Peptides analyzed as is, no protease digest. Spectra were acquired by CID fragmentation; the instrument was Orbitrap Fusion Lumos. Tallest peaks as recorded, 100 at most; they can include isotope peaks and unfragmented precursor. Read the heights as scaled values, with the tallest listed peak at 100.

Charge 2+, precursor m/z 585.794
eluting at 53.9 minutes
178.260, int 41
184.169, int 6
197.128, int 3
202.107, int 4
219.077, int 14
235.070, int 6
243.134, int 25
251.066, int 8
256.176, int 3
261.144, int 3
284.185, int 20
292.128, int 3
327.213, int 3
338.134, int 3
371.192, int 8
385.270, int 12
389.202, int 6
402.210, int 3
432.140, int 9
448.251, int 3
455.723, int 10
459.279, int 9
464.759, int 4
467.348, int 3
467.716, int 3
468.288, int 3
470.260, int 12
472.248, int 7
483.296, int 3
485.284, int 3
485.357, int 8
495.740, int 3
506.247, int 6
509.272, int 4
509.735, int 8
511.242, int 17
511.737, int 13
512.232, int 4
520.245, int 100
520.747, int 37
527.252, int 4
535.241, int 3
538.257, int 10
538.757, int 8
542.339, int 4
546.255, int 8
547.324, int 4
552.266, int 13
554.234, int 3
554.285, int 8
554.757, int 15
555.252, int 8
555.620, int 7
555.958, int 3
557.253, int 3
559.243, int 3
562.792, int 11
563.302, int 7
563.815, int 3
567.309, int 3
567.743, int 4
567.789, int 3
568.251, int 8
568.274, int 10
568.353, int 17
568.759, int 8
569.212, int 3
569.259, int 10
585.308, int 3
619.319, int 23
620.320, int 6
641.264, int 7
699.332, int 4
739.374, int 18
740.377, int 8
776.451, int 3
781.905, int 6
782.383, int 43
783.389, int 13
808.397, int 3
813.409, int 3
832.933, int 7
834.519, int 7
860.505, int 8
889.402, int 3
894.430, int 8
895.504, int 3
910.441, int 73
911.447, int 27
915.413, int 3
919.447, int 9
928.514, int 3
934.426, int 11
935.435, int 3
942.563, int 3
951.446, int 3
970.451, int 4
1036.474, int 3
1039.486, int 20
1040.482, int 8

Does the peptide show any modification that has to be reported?
Negative.

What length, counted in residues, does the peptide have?
Residue count: 9.

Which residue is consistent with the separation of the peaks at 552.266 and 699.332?
The residue matching the gap of 147.066 is phenylalanine (F), residue mass 147.068.

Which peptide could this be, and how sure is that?
VRSEFYQEL
Reliability: 0.99

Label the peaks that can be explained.
243.13,y2-18
256.18,b2
261.14,y2
292.13,internal YQ
371.19,y3-18
389.20,y3
455.72,b7^2
472.25,b4
511.24,b8-18^2
511.74,b8-17^2
520.25,b8^2
520.75,b8^2 M+1
527.25,y8-18^2
535.24,y4-17
552.27,y4
619.32,b5
620.32,b5 M+1
699.33,y5
782.38,b6
783.39,b6 M+1
910.44,b7
911.45,b7 M+1
915.41,y7
1039.49,b8
1040.48,b8 M+1

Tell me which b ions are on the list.
b2, b4, b5, b6, b7 and b8.